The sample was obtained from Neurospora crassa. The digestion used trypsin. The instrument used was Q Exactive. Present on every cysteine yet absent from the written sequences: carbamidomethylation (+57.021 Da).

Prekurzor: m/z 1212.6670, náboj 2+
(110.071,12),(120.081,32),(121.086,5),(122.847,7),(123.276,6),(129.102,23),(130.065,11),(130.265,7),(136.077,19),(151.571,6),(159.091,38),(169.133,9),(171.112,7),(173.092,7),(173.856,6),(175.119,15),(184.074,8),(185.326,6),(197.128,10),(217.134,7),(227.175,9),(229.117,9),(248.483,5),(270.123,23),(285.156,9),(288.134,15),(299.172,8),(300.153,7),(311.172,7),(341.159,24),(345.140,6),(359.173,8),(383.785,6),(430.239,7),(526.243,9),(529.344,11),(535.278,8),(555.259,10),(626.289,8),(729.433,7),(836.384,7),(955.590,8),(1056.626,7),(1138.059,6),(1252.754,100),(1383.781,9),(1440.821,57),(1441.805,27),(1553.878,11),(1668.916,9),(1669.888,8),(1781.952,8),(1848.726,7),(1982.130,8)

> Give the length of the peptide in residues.
23 residues in total.

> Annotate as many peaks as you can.
y1 at 175.119, y5 at 529.344, y7 at 729.433, y9 at 955.590, y10 at 1056.626, y12 at 1252.754, y13 at 1383.781, y14 at 1440.821, y15 at 1553.878, y16 at 1668.916, b2 at 288.134, b3 at 359.173, b2-H2O at 270.123, b3-H2O at 341.159, b5-NH3 at 555.259, b6-NH3 at 626.289, int. PV-CO at 169.133, int. AV at 171.112, int. TA at 173.092, int. PV at 197.128, int. LI at 227.175, int. LD at 229.117, int. AVN at 285.156, int. NAL at 299.172, int. ALD at 300.153, imm. W at 159.091

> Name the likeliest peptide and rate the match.
WTAVNALDLGMPVTLIAEAVLAR
Confidence in the match: almost certain

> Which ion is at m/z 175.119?
It is y1 at m/z 175.119: the last residue (R), charge 1+.

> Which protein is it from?
6-phosphogluconate dehydrogenase, decarboxylating (ppm-2, Q7SFZ4), residues 267 to 289.

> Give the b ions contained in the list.
b2 and b3.

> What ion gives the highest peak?
The signal at m/z 1252.754 corresponds to y12, namely the last 12 residues (PVTLIAEAVLAR), charge 1+.